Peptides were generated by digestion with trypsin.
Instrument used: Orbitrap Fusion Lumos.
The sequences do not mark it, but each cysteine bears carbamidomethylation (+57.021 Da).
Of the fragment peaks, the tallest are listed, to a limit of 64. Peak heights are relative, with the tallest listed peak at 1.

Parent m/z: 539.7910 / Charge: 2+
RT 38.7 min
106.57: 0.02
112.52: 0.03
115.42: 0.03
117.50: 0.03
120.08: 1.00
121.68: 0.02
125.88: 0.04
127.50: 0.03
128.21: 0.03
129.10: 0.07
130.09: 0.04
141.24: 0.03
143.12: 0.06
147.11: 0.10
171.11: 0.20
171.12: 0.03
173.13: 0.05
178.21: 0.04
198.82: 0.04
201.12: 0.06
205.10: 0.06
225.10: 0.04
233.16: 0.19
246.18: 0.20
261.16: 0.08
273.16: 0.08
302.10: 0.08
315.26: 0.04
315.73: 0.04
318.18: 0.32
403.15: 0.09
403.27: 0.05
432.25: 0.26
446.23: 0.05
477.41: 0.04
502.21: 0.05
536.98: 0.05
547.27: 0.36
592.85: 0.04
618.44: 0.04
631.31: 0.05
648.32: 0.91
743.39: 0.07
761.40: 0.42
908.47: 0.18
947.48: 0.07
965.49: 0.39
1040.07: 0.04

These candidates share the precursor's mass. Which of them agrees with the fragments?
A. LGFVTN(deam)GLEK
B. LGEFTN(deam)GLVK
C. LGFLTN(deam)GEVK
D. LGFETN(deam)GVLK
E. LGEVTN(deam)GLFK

Option C: LGFLTN(deam)GEVK. Matched b and y ion counts: 6 for A, 5 for B, 10 for C, 6 for D and 4 for E.

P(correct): 99%
Fragment matches:
immonium F	120.08
y1-H2O	129.10
y1-NH3	130.09
a2	143.12
y1	147.11
b2	171.11
int(GF)	205.10
int(FL-CO)	233.16
y2	246.18
int(FL)	261.16
int(N(deam)GE)	302.10
b3	318.18
int(TN(deam)GE)	403.15
y4	432.25
y5	547.27
y6	648.32
y7-H2O	743.39
y7	761.40
y8	908.47
y9-H2O	947.48
y9	965.49